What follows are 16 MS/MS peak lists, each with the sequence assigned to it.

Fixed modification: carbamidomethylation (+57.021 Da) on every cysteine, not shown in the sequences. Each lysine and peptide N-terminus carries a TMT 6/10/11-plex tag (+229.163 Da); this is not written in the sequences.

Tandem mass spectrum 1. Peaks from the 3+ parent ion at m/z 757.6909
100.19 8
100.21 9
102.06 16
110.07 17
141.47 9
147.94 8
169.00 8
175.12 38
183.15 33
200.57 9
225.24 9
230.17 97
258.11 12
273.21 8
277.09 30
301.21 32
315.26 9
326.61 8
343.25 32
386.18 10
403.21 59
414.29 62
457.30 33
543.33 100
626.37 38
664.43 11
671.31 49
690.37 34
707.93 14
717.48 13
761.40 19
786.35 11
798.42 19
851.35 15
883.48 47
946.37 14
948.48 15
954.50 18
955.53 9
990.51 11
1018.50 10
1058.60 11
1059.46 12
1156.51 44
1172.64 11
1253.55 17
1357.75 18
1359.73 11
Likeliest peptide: AIEM(ox)AEGAPPLCDMHPMR, probability 99%
PTMs: oxidation on M4
Theoretical neutral mass: 2270.0519 Da
Measured neutral mass: 2270.051 Da
Peptide ends: one end was not made by the enzyme
Peak annotations:
- 102.06: Imm-E
- 110.07: Imm-H
- 175.12: y(1)
- 230.17: whole tag
- 258.11: int. AEG
- 273.21: a(1)
- 277.09: int. EM(ox)
- 301.21: b(1)
- 386.18: y(3)-NH3
- 403.21: y(3)
- 414.29: b(2)
- 543.33: b(3)
- 626.37: b(4)-CH4SO
- 671.31: y(5)
- 690.37: b(4)
- 761.40: b(5)
- 786.35: y(6)
- 883.48: b(7)-CH4SO
- 946.37: y(7)
- 990.51: a(8)
- 1018.50: b(8)
- 1059.46: y(8)
- 1156.51: y(9)
- 1253.55: y(10)

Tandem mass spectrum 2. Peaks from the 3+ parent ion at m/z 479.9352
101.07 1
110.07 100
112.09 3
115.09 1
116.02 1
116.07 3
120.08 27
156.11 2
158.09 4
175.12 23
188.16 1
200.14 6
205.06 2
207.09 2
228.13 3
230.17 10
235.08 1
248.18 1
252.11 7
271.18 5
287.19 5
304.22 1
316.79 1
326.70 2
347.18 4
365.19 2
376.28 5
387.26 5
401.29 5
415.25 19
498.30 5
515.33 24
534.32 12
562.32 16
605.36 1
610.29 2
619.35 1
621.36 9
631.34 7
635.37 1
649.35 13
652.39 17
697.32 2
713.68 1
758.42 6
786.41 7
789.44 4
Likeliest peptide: GQFSHHNIIR, probability 99%
PTMs: only the fixed ones
Theoretical neutral mass: 1436.7840 Da
Measured neutral mass: 1436.784 Da
Peptide ends: one end was not made by the enzyme
Peak annotations:
- 101.07: Imm-Q
- 110.07: Imm-H
- 112.09: Imm-R-NH3
- 120.08: Imm-F
- 158.09: y(1)-NH3
- 175.12: y(1)
- 200.14: int. NI-CO
- 228.13: int. NI
- 230.17: whole tag
- 252.11: int. HN
- 271.18: y(2)-NH3
- 287.19: b(1)
- 326.70: y(5)^2+
- 365.19: int. HNI
- 387.26: a(2)
- 401.29: y(3)
- 415.25: b(2)
- 498.30: y(4)-NH3
- 515.33: y(4)
- 534.32: a(3)
- 562.32: b(3)
- 621.36: a(4)
- 631.34: b(4)-H2O
- 635.37: y(5)-NH3
- 649.35: b(4)
- 652.39: y(5)
- 786.41: b(5)
- 789.44: y(6)

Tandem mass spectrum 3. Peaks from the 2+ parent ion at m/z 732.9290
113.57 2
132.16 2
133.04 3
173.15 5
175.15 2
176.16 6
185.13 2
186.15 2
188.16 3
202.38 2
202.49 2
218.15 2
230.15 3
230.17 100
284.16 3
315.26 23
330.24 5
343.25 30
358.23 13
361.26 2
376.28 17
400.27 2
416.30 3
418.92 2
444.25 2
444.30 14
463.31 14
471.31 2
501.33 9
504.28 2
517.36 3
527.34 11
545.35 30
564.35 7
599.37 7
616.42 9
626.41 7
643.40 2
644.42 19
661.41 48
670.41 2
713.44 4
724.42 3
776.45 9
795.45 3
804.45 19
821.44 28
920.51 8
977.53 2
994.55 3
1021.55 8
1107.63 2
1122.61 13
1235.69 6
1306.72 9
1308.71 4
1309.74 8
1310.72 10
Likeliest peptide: LTTVCPTSK, probability 99%
PTMs: only the fixed ones
Theoretical neutral mass: 1463.8423 Da
Measured neutral mass: 1463.843 Da
Peak annotations:
- 133.04: Imm-C(cam)
- 230.17: whole tag
- 315.26: a(1)
- 343.25: b(1)
- 376.28: y(1)
- 416.30: a(2)
- 444.30: b(2)
- 463.31: y(2)
- 517.36: a(3)
- 527.34: b(3)-H2O
- 545.35: b(3)
- 564.35: y(3)
- 616.42: a(4)
- 626.41: b(4)-H2O
- 643.40: y(4)-H2O
- 644.42: b(4)
- 661.41: y(4)
- 724.42: parent-NH3^2+
- 776.45: a(5)
- 804.45: b(5)
- 821.44: y(5)
- 920.51: y(6)
- 1021.55: y(7)
- 1122.61: y(8)

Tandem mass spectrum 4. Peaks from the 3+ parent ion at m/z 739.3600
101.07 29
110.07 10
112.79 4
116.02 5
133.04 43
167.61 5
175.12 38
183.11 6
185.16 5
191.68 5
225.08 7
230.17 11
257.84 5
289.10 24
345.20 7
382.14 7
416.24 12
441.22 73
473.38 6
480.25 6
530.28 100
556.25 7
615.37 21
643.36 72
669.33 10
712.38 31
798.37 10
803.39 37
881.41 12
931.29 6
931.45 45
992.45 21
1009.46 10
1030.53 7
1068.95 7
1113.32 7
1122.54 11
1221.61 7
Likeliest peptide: DANLCQVIQM(ox)ELDHER, probability 99%
PTMs: oxidation on M10
Theoretical neutral mass: 2215.0564 Da
Measured neutral mass: 2215.058 Da
Peptide ends: one end was not made by the enzyme
Peak annotations:
- 101.07: Imm-Q
- 110.07: Imm-H
- 133.04: Imm-C(cam)
- 175.12: y(1)
- 230.17: whole tag
- 289.10: int. CQ
- 345.20: b(1)
- 382.14: int. DHE
- 416.24: b(2)
- 441.22: y(3)
- 530.28: b(3)
- 556.25: y(4)
- 615.37: a(4)
- 643.36: b(4)
- 669.33: y(5)
- 798.37: y(6)
- 803.39: b(5)
- 881.41: y(7)-CH4SO
- 931.45: b(6)
- 1030.53: b(7)

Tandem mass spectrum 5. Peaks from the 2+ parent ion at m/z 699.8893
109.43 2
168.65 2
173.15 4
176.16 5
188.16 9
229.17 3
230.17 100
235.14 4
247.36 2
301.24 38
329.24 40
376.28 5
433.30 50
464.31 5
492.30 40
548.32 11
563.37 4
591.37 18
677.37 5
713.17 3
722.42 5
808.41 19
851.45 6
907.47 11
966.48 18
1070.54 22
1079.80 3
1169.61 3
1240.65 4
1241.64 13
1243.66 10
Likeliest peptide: VYVMEDGK, probability 99%
PTMs: only the fixed ones
Theoretical neutral mass: 1397.7630 Da
Measured neutral mass: 1397.764 Da
Peptide ends: one end was not made by the enzyme
Peak annotations:
- 230.17: whole tag
- 301.24: a(1)
- 329.24: b(1)
- 376.28: y(1)
- 433.30: y(2)
- 464.31: a(2)
- 492.30: b(2)
- 548.32: y(3)
- 563.37: a(3)
- 591.37: b(3)
- 677.37: y(4)
- 722.42: b(4)
- 808.41: y(5)
- 851.45: b(5)
- 907.47: y(6)
- 966.48: b(6)
- 1070.54: y(7)

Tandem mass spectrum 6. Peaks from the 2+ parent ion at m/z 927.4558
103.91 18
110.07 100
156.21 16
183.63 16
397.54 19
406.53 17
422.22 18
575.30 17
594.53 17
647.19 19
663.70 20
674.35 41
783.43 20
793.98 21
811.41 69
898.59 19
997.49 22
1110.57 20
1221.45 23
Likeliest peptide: SEEVHWLHVDMGVS, probability 90%
PTMs: only the fixed ones
Theoretical neutral mass: 1852.8981 Da
Measured neutral mass: 1852.897 Da
Peptide ends: one end was not made by the enzyme
Peak annotations:
- 110.07: Imm-H
- 674.35: b(4)
- 811.41: b(5)
- 997.49: b(6)
- 1110.57: b(7)

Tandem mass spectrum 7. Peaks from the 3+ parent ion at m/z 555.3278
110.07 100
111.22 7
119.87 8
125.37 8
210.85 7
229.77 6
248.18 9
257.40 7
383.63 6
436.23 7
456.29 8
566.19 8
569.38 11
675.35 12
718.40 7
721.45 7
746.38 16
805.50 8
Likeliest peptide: STEAGALHVLLPAR, probability 90%
PTMs: only the fixed ones
Theoretical neutral mass: 1662.9620 Da
Measured neutral mass: 1662.962 Da
Peptide ends: one end was not made by the enzyme
Peak annotations:
- 110.07: Imm-H
- 456.29: y(4)
- 569.38: y(5)
- 675.35: b(5)
- 746.38: b(6)
- 805.50: y(7)

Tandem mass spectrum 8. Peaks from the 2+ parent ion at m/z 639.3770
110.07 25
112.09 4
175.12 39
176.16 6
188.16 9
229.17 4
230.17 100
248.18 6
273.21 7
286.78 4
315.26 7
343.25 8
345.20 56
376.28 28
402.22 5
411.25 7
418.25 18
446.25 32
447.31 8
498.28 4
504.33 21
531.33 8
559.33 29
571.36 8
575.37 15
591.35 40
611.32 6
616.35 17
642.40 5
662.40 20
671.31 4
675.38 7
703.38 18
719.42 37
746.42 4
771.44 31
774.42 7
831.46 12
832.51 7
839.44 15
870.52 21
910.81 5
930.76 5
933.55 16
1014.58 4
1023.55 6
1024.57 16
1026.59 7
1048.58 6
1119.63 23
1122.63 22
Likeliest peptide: DTLGSAGAK, probability 99%
PTMs: only the fixed ones
Theoretical neutral mass: 1276.7393 Da
Measured neutral mass: 1276.739 Da
Peptide ends: one end was not made by the enzyme
Peak annotations:
- 230.17: whole tag
- 345.20: b(1)
- 376.28: y(1)
- 418.25: a(2)
- 446.25: b(2)
- 447.31: y(2)
- 504.33: y(3)
- 531.33: a(3)
- 559.33: b(3)
- 575.37: y(4)
- 616.35: b(4)
- 662.40: y(5)
- 675.38: a(5)
- 703.38: b(5)
- 719.42: y(6)
- 746.42: a(6)
- 774.42: b(6)
- 832.51: y(7)
- 933.55: y(8)

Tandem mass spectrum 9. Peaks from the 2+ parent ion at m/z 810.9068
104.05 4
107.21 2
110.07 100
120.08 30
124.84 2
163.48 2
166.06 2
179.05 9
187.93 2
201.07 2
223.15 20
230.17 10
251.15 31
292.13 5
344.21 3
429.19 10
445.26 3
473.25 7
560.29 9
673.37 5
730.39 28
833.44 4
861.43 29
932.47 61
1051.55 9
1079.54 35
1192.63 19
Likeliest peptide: NESLGMAFLHLC, probability 99%
PTMs: only the fixed ones
Theoretical neutral mass: 1619.8003 Da
Measured neutral mass: 1619.799 Da
Peptide ends: one end was not made by the enzyme
Peak annotations:
- 104.05: Imm-M
- 110.07: Imm-H
- 120.08: Imm-F
- 179.05: y(1)
- 223.15: int. LH-CO
- 230.17: whole tag
- 251.15: int. LH
- 292.13: y(2)
- 344.21: b(1)
- 429.19: y(3)
- 445.26: a(2)
- 473.25: b(2)
- 560.29: b(3)
- 673.37: b(4)
- 730.39: b(5)
- 833.44: a(6)
- 861.43: b(6)
- 932.47: b(7)
- 1051.55: a(8)
- 1079.54: b(8)
- 1192.63: b(9)

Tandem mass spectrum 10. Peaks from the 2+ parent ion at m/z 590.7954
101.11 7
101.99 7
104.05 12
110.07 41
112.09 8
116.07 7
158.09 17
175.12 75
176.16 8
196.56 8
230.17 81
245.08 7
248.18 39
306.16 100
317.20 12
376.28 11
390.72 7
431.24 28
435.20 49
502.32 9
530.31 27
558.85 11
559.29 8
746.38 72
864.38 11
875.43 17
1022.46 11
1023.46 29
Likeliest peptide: SNVTDEMR, probability 99%
PTMs: only the fixed ones
Theoretical neutral mass: 1179.5757 Da
Measured neutral mass: 1179.576 Da
Peptide ends: one end was not made by the enzyme
Peak annotations:
- 104.05: Imm-M
- 112.09: Imm-R-NH3
- 158.09: y(1)-NH3
- 175.12: y(1)
- 230.17: whole tag
- 245.08: int. DE
- 306.16: y(2)
- 317.20: b(1)
- 431.24: b(2)
- 435.20: y(3)
- 502.32: a(3)
- 530.31: b(3)
- 746.38: b(5)
- 864.38: y(7)
- 875.43: b(6)

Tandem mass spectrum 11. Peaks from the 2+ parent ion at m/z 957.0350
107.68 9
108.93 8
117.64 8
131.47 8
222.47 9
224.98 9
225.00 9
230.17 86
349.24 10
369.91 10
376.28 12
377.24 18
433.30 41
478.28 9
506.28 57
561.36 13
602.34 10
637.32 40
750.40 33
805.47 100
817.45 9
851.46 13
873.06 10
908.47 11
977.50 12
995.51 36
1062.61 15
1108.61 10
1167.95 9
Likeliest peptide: FEMLTGSLPFQGK, probability 99%
PTMs: only the fixed ones
Theoretical neutral mass: 1912.0534 Da
Measured neutral mass: 1912.055 Da
Peptide ends: one end was not made by the enzyme
Peak annotations:
- 230.17: whole tag
- 349.24: a(1)
- 376.28: y(1)
- 377.24: b(1)
- 433.30: y(2)
- 478.28: a(2)
- 506.28: b(2)
- 561.36: y(3)
- 637.32: b(3)
- 750.40: b(4)
- 805.47: y(5)
- 851.46: b(5)
- 908.47: b(6)
- 977.50: b(7)-H2O
- 995.51: b(7)
- 1062.61: y(8)
- 1108.61: b(8)

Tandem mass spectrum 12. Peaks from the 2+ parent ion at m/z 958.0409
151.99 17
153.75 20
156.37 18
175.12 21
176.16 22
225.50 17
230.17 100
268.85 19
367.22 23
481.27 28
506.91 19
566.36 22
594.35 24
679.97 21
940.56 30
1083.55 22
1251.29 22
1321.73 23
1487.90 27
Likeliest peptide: HNIAYFPQIVSVAAR, probability 85%
PTMs: only the fixed ones
Theoretical neutral mass: 1914.0679 Da
Measured neutral mass: 1914.067 Da
Peak annotations:
- 175.12: y(1)
- 230.17: whole tag
- 367.22: b(1)
- 481.27: b(2)
- 566.36: a(3)
- 594.35: b(3)
- 940.56: y(9)
- 1321.73: y(12)

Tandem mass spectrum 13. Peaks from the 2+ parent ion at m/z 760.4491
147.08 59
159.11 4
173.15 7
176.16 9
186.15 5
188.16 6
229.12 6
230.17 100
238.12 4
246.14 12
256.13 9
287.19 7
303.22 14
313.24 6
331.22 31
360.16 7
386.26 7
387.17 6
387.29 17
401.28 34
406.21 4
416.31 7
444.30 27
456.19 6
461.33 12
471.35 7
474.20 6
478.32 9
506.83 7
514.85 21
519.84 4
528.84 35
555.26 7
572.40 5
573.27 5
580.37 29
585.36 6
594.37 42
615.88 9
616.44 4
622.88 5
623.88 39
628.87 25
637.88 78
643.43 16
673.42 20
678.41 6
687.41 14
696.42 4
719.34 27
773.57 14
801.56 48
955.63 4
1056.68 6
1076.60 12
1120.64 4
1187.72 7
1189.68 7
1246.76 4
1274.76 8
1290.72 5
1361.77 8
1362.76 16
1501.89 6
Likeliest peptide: TLKPGTMSVQ, probability 99%
PTMs: only the fixed ones
Theoretical neutral mass: 1518.8845 Da
Measured neutral mass: 1518.884 Da
Peptide ends: one end was not made by the enzyme
Peak annotations:
- 147.08: y(1)
- 229.12: y(2)-NH3
- 230.17: whole tag
- 238.12: int. PGT-H2O
- 246.14: y(2)
- 256.13: int. PGT
- 303.22: a(1)
- 331.22: b(1)
- 387.17: int. PGTM
- 416.31: a(2)
- 444.30: b(2)
- 471.35: int. LK
- 474.20: int. PGTMS
- 478.32: b(5)^2+
- 519.84: b(6)-H2O^2+
- 528.84: b(6)^2+
- 573.27: int. PGTMSV
- 585.36: b(7)-H2O^2+
- 594.37: b(7)^2+
- 628.87: b(8)-H2O^2+
- 637.88: b(8)^2+
- 678.41: b(9)-H2O^2+
- 687.41: b(9)^2+
- 719.34: y(7)
- 773.57: a(3)
- 801.56: b(3)
- 955.63: b(5)
- 1056.68: b(6)
- 1076.60: y(8)
- 1187.72: b(7)
- 1189.68: y(9)
- 1246.76: a(8)
- 1274.76: b(8)

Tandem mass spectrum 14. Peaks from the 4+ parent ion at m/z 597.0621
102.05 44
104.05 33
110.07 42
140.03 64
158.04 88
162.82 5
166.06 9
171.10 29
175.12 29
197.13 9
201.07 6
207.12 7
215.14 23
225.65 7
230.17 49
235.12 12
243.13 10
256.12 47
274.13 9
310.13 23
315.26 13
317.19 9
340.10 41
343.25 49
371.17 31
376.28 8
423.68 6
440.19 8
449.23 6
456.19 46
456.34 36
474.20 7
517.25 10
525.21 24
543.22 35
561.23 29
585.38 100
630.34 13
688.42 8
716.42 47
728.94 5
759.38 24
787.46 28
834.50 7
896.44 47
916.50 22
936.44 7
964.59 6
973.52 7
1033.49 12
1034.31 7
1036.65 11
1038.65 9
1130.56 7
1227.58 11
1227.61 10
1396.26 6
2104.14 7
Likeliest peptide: LIEMAEIEPPHHELNPMR, probability 99%
PTMs: only the fixed ones
Theoretical neutral mass: 2384.2184 Da
Measured neutral mass: 2384.219 Da
Peptide ends: one end was not made by the enzyme
Peak annotations:
- 102.05: Imm-E
- 104.05: Imm-M
- 110.07: Imm-H
- 175.12: y(1)
- 230.17: whole tag
- 315.26: a(1)
- 343.25: b(1)
- 456.34: b(2)
- 517.25: y(4)
- 585.38: b(3)
- 630.34: y(5)
- 716.42: b(4)
- 759.38: y(6)
- 787.46: b(5)
- 896.44: y(7)
- 916.50: b(6)
- 1033.49: y(8)
- 1130.56: y(9)
- 1227.61: y(10)

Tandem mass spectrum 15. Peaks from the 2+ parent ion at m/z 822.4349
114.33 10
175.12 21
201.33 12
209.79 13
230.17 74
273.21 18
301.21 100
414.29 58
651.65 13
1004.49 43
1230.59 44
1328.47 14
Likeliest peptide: ALPEPMTASEAAAR, probability 90%
PTMs: only the fixed ones
Theoretical neutral mass: 1642.8551 Da
Measured neutral mass: 1642.855 Da
Peptide ends: one end was not made by the enzyme
Peak annotations:
- 175.12: y(1)
- 230.17: whole tag
- 273.21: a(1)
- 301.21: b(1)
- 414.29: b(2)
- 1004.49: y(10)
- 1230.59: y(12)

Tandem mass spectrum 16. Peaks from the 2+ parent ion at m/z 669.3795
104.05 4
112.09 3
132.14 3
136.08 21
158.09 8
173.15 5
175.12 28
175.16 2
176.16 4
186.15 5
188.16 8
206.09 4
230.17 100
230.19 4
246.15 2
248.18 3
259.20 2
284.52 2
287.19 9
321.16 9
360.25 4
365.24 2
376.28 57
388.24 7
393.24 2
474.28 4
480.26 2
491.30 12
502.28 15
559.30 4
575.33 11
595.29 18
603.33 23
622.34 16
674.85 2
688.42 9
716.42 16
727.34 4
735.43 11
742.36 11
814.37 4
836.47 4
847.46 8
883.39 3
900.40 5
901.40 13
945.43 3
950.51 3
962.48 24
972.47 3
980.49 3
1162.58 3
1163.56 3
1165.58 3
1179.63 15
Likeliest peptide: GTNTIMDK, probability 99%
PTMs: only the fixed ones
Theoretical neutral mass: 1336.7426 Da
Measured neutral mass: 1336.744 Da
Peptide ends: one end was not made by the enzyme
Peak annotations:
- 104.05: Imm-M
- 230.17: whole tag
- 259.20: a(1)
- 287.19: b(1)
- 360.25: a(2)
- 376.28: y(1)
- 388.24: b(2)
- 474.28: a(3)
- 491.30: y(2)
- 502.28: b(3)
- 575.33: a(4)
- 603.33: b(4)
- 622.34: y(3)
- 688.42: a(5)
- 716.42: b(5)
- 735.43: y(4)
- 836.47: y(5)
- 847.46: b(6)
- 950.51: y(6)
- 962.48: b(7)

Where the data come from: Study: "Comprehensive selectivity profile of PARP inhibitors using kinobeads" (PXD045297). Sample: Homo sapiens. Kinobeads competition pull-down with PARP inhibitors (olaparib, talazoparib, niraparib) in a lysate mix of human cell lines and placenta, in a 9-point dose-response with TMT quantification. The aim is to find kinase off-targets of each inhibitor. Cleavage enzyme: trypsin.